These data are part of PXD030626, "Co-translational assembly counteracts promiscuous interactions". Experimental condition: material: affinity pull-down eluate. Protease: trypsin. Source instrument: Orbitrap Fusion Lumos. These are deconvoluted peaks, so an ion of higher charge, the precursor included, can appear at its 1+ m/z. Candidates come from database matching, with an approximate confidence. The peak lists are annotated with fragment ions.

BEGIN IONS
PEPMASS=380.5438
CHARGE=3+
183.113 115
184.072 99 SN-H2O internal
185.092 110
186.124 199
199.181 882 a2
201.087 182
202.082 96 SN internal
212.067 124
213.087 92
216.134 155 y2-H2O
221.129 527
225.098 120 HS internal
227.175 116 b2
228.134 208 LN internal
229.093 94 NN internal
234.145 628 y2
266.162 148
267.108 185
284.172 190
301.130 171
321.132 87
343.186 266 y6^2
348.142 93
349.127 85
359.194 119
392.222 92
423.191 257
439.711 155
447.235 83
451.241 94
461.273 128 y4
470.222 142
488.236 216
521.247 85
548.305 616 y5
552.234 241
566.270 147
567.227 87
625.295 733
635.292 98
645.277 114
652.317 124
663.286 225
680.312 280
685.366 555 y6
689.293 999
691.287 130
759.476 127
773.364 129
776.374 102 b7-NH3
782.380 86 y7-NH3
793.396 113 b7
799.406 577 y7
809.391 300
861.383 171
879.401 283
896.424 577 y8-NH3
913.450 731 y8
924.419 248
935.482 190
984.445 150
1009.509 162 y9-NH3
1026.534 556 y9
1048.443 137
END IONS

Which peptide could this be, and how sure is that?
1. LLNNHSNLSK [very strong, 99%]

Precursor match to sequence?
The mass error is +0.1 ppm, as the calculated m/z is 380.5438.

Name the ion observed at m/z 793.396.
m/z 793.396 corresponds to b7, i.e. the first 7 residues (LLNNHSN), charge 1+.

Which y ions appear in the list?
y2, y4, y5, y6, y7, y8 and y9.

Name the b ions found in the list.
b2 and b7.